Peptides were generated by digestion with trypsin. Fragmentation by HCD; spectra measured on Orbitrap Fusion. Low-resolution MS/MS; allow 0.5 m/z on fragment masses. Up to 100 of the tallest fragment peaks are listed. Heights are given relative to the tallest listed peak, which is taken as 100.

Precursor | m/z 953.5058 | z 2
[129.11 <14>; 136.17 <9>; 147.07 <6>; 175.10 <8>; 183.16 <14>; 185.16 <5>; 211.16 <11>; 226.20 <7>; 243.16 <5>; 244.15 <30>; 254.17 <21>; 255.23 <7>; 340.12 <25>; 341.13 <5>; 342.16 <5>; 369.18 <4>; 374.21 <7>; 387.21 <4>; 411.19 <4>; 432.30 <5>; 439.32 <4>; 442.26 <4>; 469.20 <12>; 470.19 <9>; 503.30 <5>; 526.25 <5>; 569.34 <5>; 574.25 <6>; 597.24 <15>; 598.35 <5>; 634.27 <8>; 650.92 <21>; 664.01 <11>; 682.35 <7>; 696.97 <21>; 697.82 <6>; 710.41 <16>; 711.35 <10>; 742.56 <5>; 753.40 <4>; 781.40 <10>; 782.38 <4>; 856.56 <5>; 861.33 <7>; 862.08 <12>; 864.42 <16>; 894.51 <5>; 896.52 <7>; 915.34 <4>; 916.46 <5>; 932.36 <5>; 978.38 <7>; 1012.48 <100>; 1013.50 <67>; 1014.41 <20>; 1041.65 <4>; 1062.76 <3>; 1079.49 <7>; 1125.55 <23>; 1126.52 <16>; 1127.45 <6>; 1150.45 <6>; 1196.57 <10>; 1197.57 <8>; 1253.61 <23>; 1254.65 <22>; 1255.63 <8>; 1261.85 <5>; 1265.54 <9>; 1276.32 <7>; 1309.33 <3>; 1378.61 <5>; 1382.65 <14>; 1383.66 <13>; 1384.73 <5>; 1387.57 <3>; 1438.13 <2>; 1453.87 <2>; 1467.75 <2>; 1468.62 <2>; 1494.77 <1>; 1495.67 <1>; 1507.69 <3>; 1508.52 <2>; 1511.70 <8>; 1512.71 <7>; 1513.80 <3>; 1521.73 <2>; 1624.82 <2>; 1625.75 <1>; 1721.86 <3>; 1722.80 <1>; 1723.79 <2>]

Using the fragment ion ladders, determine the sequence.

The precursor's neutral mass is 1904.997 Da, given m/z 953.5058 and charge 2+.

y series read C-terminus first; origin at water plus a proton (19.018):
y1 175.10: +156.08 = R
y3 374.21: +199.11 = a gap, perhaps A + K/Q
y4 503.30: +129.09 = E
y5 574.25: +70.95 = A
y(n) 915.34: +341.09 = a stretch that the mass alone does not identify
y(n) 1012.48: +97.14 = P
y(n) 1125.55: +113.07 = L/I
y(n) 1196.57: +71.02 = A
y(n) 1253.61: +57.04 = G
y(n) 1382.65: +129.04 = E
y(n) 1511.70: +129.05 = E
y(n) 1624.82: +113.12 = L/I
y(n) 1721.86: +97.04 = P
From the last y ion to the intact peptide (MH+): 184.14 = a gap, perhaps A + L/I, or P + S

b series from the N-terminal end, starting value H+ (1.007):
b2 185.16: +184.15 = a gap, perhaps A + L/I, or P + S
b(n) 710.41: +525.25 = a stretch that the mass alone does not identify
b(n) 781.40: +70.99 = A
b(n) 894.51: +113.11 = L/I

From these steps alone: [gap 184.15]PLEEGALP[gap 341.09]AE[gap 199.11]R. I and L are not distinguished.

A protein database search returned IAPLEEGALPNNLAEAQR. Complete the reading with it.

IA weighs 184.121, for the gap of 184.15.
NNL weighs 341.170, for the gap of 341.09.
AQ weighs 199.096, for the gap of 199.11.
Total: 1904.996 Da calculated, 1904.997 Da from the precursor.

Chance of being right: 99%
Labelled peaks:
175.10 y1
374.21 y3
503.30 y4
574.25 y5
915.34 y8
1012.48 y9
1125.55 y10
1196.57 y11
1253.61 y12
1382.65 y13
1511.70 y14
1624.82 y15
1721.86 y16
861.33 y16(2+)
185.16 b2
710.41 b7
781.40 b8
894.51 b9
1494.77 y14-17
254.17 a3
682.35 a7
753.40 a8
782.38 b8+i
1013.50 y9+i
1126.52 y10+i
1197.57 y11+i
1254.65 y12+i
1383.66 y13+i
1495.67 y14-17+i
1512.71 y14+i
1625.75 y15+i
1722.80 y16+i